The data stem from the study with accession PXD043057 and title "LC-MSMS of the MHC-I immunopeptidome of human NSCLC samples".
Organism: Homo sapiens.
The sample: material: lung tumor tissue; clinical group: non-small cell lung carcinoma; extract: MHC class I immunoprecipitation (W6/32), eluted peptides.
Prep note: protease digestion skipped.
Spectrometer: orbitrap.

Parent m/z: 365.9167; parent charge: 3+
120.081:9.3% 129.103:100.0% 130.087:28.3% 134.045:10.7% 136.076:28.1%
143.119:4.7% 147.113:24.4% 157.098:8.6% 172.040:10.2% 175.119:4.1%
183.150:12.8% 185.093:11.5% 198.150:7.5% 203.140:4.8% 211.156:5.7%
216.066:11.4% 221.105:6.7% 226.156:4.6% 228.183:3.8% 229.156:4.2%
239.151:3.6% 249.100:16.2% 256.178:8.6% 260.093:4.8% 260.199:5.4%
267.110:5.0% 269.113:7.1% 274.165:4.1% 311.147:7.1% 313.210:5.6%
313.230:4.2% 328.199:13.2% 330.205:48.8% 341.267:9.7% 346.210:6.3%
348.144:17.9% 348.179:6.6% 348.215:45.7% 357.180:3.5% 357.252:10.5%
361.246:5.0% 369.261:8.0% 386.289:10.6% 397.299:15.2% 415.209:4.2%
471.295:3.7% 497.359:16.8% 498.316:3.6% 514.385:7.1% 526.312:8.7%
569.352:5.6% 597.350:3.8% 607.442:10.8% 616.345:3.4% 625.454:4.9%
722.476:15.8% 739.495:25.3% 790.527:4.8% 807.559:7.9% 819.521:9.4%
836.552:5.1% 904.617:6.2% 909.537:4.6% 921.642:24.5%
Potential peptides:
1) RVLKKNPLK (0.99)
Modifications: none; Matched intensity: 42%; Backbone bonds with an ion: 7 of 8; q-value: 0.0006; Protein match: Large ribosomal subunit protein uL4 (RPL4, P36578); Order not shown by the fragments: R1-V2
Matched peaks: {"b2-NH3++": 120.081, "y1-H2O": 129.103, "y1-NH3": 130.087, "y1": 147.113, "a2": 228.183, "b2-NH3": 239.151, "b2": 256.178, "y2": 260.199, "b5++": 313.230, "a3": 341.267, "y3": 357.252, "b6-H2O++": 361.246, "b3": 369.261, "y4": 471.295, "b4": 497.359, "b5-H2O": 607.442, "b5": 625.454, "b6-NH3": 722.476, "b6": 739.495, "b7-NH3": 819.521, "b7": 836.552}